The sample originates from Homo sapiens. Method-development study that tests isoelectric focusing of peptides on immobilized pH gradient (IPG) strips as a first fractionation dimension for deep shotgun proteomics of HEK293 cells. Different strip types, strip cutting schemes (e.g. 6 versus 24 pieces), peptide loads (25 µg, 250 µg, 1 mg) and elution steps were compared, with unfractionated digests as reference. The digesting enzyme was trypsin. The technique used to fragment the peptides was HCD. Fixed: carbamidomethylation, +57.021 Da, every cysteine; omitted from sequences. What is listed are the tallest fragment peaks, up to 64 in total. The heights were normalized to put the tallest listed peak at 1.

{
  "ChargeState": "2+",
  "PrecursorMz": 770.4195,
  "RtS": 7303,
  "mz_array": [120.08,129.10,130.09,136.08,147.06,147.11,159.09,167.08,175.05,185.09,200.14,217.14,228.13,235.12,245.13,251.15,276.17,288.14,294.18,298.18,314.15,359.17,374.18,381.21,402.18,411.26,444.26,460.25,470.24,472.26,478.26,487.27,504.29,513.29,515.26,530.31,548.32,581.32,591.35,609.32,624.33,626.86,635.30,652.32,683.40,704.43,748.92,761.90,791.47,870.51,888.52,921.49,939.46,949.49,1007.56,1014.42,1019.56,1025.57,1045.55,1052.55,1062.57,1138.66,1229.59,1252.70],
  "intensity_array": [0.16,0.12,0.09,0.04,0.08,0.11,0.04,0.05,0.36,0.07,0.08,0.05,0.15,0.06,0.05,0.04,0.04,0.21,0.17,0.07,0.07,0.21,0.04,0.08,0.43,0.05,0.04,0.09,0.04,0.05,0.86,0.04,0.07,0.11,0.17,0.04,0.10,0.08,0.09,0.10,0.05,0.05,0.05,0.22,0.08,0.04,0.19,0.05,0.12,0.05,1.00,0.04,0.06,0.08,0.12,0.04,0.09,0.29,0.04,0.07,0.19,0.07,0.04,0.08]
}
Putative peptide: (carb)-MLNIHPSLLPSFK
Est. probability: 99%
Competing matches: n/a
Mass error: -2.3 ppm; Matched intensity: 82%; Bonds covered: 12 of 12; Source protein: Trifunctional purine biosynthetic protein adenosine-3 (GART, P22102); Residues: 911-923; Species: Homo sapiens; Precursor neutral mass: 1538.824 Da; Stretches of unproven order: none
Identified fragments:
888.52 y8
478.26 y4
402.18 b3
175.05 b1
1025.57 y9
652.32 b5
288.14 b2
1062.57 b9
515.26 b4
294.18 y2
120.08 F immonium
228.13 internal LN
129.10 y1-H2O
791.47 y7
1007.56 y9-H2O
147.11 y1
513.29 y9 2+
130.09 y1-NH3
460.25 y4-H2O
591.35 y5
381.21 y3
949.49 b8
683.40 y12 2+
1252.70 y11
200.14 internal LN-CO
147.06 a1
298.18 internal PSL
185.09 internal PS
504.29 y9-H2O 2+
1138.66 y10
235.12 internal HP
624.33 a5
626.86 y11 2+
635.30 b5-NH3
411.26 internal PSLL
761.90 parent-NH3 2+
167.08 internal PS-H2O
870.51 y8-H2O
251.15 internal IH
487.27 a4
1045.55 b9-NH3
704.43 y6
276.17 y2-H2O
921.49 a8
374.18 a3